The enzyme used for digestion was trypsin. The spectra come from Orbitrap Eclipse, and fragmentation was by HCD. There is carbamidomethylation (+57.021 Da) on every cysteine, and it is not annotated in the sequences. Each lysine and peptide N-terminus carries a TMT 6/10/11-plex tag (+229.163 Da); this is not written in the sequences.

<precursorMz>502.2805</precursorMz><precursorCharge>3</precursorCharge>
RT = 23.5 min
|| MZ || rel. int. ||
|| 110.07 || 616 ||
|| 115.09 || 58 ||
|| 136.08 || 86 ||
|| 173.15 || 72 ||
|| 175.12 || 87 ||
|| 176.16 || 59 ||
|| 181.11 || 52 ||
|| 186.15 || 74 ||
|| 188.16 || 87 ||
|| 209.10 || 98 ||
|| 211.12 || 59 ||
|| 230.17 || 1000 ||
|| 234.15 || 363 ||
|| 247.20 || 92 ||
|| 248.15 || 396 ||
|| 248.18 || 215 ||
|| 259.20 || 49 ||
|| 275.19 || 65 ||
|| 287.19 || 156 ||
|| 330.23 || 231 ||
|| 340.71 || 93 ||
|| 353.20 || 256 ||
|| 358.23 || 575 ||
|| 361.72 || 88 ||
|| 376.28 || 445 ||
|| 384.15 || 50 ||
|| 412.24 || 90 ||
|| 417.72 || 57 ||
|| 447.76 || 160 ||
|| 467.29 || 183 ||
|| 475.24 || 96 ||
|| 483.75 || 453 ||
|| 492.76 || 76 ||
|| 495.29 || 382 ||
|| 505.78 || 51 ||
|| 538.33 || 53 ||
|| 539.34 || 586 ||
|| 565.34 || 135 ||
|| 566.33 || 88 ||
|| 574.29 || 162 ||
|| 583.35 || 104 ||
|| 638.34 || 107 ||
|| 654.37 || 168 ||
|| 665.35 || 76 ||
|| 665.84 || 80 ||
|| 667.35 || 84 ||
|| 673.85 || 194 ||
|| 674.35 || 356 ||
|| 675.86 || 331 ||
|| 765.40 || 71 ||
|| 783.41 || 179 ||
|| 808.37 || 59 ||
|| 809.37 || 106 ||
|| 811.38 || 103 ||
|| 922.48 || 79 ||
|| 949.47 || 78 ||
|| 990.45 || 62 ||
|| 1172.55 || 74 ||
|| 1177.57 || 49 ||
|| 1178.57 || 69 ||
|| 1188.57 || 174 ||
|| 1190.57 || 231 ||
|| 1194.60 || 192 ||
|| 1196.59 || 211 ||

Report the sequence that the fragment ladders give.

The uncharged mass of the precursor at m/z 502.2805 (3+) is 1503.820 Da.

Reading the y ions from the C-terminus, with water plus a proton (19.018) as the start:
y1 376.28: +357.26 = K(+229.16)
y2 539.34: +163.06 = Y
y3 654.37: +115.03 = D
y4 783.41: +129.04 = E
Last y -> MH+ (whole peptide): 721.42 = a gap, not read here

b ladder from the N-terminus, baseline proton = 1.007:
b1 287.19: +286.18 = G with the terminal +229.16
b2 358.23: +71.04 = A
b3 495.29: +137.06 = H
b4 566.33: +71.04 = A

The complement of y 783.41 lies 156.09 from b 566.33: R

Assigned peptide GAHAREDYK, theoretical mass 1503.820 Da.

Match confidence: secure
Explained peaks:
ion	m/z
immonium H	110.07
immonium Y	136.08
internal-AH-CO	181.11
internal-AH	209.10
intact tag	230.17
b3++	248.15
a1	259.20
b1	287.19
a2	330.23
b5-NH3++	353.20
b2	358.23
b5++	361.72
y1	376.28
b6-NH3++	417.72
a3	467.29
b7-NH3++	475.24
b7++	483.75
b3	495.29
y6++	505.78
a4	538.33
y2	539.34
b4	566.33
y3	654.37
y4-H2O	765.40
y4	783.41
y5-NH3	922.48
b7-NH3	949.47